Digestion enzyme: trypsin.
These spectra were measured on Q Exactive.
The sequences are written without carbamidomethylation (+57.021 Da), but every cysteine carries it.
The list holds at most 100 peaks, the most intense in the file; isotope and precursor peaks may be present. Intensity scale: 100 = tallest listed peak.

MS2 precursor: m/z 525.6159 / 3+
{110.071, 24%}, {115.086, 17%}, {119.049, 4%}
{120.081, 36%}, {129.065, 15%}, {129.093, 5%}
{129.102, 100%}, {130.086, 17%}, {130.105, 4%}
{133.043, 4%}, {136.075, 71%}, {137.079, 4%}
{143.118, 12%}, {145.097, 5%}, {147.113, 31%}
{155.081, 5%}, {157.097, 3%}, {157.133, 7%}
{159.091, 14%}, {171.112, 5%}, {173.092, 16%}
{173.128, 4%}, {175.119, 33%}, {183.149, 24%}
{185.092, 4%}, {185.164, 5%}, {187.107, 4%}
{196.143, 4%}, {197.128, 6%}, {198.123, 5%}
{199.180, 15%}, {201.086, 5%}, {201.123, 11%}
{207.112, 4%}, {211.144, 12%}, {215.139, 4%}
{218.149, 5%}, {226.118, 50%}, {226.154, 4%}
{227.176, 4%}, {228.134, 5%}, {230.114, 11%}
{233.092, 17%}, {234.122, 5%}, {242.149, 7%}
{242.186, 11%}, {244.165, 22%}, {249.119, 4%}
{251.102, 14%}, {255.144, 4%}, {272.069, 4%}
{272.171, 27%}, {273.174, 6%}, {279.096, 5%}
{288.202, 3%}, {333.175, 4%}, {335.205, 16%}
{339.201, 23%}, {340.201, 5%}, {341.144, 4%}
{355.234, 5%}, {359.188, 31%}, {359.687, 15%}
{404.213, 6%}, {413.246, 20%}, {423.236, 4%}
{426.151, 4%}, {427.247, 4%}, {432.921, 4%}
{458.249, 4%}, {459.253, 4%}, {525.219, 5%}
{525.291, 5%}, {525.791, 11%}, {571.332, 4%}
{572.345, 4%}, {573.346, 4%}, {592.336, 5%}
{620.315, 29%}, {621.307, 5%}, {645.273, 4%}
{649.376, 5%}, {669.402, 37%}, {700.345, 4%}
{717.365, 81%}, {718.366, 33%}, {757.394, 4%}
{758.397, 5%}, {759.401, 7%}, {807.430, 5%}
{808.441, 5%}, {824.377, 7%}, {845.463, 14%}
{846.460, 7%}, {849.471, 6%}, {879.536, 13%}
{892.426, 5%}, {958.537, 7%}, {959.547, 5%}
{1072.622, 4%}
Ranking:
1. GVYVVDPKPFYYK | 0.80
Explained peaks:
F immonium: 120.081
a2: 129.102
y1-NH3: 130.086
a2 iso1: 130.105
Y immonium: 136.075
Y immonium iso1: 137.079
y1: 147.113
b2: 157.097
y5^2: 359.188
y5^2 iso1: 359.687
y6^2: 423.236
y4: 620.315
y5-NH3: 700.345
y5: 717.365
y5 iso1: 718.366
y12^2: 759.401
y6: 845.463
y6 iso1: 846.460